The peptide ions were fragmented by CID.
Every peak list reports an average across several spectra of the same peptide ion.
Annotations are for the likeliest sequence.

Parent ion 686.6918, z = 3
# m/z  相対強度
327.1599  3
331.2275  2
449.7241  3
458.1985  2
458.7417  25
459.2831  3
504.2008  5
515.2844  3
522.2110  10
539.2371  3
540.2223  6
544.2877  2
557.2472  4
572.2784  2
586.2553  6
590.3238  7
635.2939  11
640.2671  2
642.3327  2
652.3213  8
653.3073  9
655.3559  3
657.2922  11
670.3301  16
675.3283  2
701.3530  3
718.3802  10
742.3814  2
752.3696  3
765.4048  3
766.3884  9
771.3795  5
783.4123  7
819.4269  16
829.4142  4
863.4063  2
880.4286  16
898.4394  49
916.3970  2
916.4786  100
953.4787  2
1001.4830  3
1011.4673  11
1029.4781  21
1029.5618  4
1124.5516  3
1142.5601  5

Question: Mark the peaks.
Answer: 331.2275 = y3 +AIK | 459.2831 = y4 +Q | 590.3238 = y5 +M | 718.3802 = y6 +Q | 819.4269 = y7 +T | 916.4786 = y8 +P | 458.7417 = y8(2+) | 1029.5618 = y9 +L | 515.2844 = y9(2+) | 557.2472 = b5 | 670.3301 = b6 +L | 783.4123 = b7 +L | 898.4394 = b8 +D | 1029.4781 = b9 +M | 1142.5601 = b10 +L | 701.3530 = y6-NH3 | 539.2371 = b5-H2O | 540.2223 = b5-NH3 | 652.3213 = b6-H2O | 653.3073 = b6-NH3 | 765.4048 = b7-H2O | 766.3884 = b7-NH3 | 880.4286 = b8-H2O | 1011.4673 = b9-H2O | 1124.5516 = b10-H2O | 327.1599 = a3 | 642.3327 = a6 | 1001.4830 = a9 | 458.1985 = PTQM internal | 586.2553 = PTQMQ internal | 655.3559 = PETTLL internal | 657.2922 = PTQMQA internal

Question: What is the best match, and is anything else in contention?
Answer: QPETTLLDMLPTQMQAIK
Confidence: high

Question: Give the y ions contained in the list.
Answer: y3, y4, y5, y6, y7, y8 and y9.